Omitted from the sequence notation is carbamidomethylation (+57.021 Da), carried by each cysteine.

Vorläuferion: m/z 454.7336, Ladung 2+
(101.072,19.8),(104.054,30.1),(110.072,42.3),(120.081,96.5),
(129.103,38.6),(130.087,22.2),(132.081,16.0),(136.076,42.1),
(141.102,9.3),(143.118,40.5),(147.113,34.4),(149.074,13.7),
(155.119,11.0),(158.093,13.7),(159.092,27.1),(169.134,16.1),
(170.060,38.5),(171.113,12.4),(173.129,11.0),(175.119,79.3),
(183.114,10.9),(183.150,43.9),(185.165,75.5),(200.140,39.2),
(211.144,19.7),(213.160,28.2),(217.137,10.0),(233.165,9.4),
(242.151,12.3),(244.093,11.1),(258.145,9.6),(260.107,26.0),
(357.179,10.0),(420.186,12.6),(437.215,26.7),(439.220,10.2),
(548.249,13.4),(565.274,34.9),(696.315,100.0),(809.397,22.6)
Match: VLMQFDR - fairly high, 90%
Modified residues: none
Chemical formula: C40H65N11O11S
Monoisotopic mass: 907.4586 Da
Mass error: -6.5 ppm
Share of listed intensity explained: 51%
Backbone bonds with an ion: 5 of 6
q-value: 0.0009
Taxon: Neurospora crassa
Order not fixed by the main ion series: F5-D6
Ion assignments:
(101.072,19.8) [imm Q],(104.054,30.1) [imm M],(110.072,42.3) [?],(120.081,96.5) [imm F],
(129.103,38.6) [?],(130.087,22.2) [?],(132.081,16.0) [?],(136.076,42.1) [?],
(141.102,9.3) [?],(143.118,40.5) [?],(147.113,34.4) [?],(149.074,13.7) [?],
(155.119,11.0) [?],(158.093,13.7) [y(1)-NH3],(159.092,27.1) [?],(169.134,16.1) [?],
(170.060,38.5) [?],(171.113,12.4) [?],(173.129,11.0) [?],(175.119,79.3) [y(1)],
(183.114,10.9) [?],(183.150,43.9) [?],(185.165,75.5) [a(2)],(200.140,39.2) [?],
(211.144,19.7) [?],(213.160,28.2) [b(2)],(217.137,10.0) [?],(233.165,9.4) [?],
(242.151,12.3) [?],(244.093,11.1) [?],(258.145,9.6) [?],(260.107,26.0) [int(MQ)],
(357.179,10.0) [?],(420.186,12.6) [y(3)-NH3],(437.215,26.7) [y(3)],(439.220,10.2) [?],
(548.249,13.4) [y(4)-NH3],(565.274,34.9) [y(4)],(696.315,100.0) [y(5)],(809.397,22.6) [y(6)]

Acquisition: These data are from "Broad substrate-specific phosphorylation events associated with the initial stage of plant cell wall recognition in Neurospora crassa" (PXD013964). The sample under study is from Neurospora crassa. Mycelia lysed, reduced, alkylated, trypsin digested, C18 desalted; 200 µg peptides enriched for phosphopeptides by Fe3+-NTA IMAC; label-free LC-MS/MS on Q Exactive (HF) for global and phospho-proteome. Sample conditions: strain: FGSC 2489; genotype: wild type; medium: Vogel's salts, pre-grown on 2% sucrose; treatment: D-xylose; dose: 2 mM; time: 2 minute. Proteolytic enzyme: trypsin.